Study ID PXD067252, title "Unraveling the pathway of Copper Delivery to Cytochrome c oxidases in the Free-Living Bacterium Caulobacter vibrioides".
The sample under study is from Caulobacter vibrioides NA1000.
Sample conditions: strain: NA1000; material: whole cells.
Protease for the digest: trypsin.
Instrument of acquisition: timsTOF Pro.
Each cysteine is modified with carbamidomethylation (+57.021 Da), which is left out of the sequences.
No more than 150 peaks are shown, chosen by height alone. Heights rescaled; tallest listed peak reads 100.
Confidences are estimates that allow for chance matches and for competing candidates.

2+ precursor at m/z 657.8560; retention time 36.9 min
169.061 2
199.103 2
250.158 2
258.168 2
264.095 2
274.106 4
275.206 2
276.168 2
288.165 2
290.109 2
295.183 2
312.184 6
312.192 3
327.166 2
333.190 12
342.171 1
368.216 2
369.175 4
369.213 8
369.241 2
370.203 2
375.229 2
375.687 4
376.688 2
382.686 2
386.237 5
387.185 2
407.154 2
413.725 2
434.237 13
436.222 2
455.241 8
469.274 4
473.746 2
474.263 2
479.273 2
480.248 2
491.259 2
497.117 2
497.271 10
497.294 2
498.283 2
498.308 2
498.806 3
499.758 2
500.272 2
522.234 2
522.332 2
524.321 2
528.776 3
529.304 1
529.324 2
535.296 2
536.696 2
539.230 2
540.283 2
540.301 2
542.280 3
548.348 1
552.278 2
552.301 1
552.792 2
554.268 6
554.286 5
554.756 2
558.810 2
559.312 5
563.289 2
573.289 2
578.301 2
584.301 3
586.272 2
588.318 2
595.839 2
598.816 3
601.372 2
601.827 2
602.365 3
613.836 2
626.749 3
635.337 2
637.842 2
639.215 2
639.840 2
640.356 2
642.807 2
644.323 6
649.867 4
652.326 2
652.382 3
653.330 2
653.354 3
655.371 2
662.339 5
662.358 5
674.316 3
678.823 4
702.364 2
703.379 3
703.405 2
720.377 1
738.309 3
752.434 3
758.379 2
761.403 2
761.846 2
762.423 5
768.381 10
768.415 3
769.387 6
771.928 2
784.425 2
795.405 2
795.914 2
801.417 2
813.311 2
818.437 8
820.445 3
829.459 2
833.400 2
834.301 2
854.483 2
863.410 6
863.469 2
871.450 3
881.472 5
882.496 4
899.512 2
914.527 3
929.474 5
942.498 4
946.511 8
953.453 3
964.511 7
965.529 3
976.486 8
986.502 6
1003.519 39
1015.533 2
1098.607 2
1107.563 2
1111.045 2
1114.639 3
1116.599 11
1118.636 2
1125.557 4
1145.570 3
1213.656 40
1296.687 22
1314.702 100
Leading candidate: TPLGQGVDITWK
Reliability: high, 99%
Formula: C60H95N15O18
Calculated monoisotopic mass: 1313.6980 Da
Matched intensity: 50%
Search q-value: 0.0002
Precursor neutral mass: 1313.697 Da
Peptide ends: one end was not made by the enzyme
Residues whose order the peaks leave open: W11-K12
What each peak is: 312.192 b3; 333.190 y2; 369.213 b4; 434.237 y3; 469.274 a5; 473.746 y8++; 480.248 b5-NH3; 497.271 b5; 529.304 y4-H2O; 554.286 b6; 558.810 y10++; 598.816 y11-NH3++; 653.354 b7; 662.358 y5; 768.381 b8; 769.387 b8 M+1; 801.417 y7-NH3; 818.437 y7; 863.469 b9-H2O; 881.472 b9; 929.474 y8-NH3; 946.511 y8; 964.511 b10-H2O; 986.502 y9-NH3; 1003.519 y9; 1098.607 y10-H2O; 1116.599 y10; 1213.656 y11; 1314.702 precursor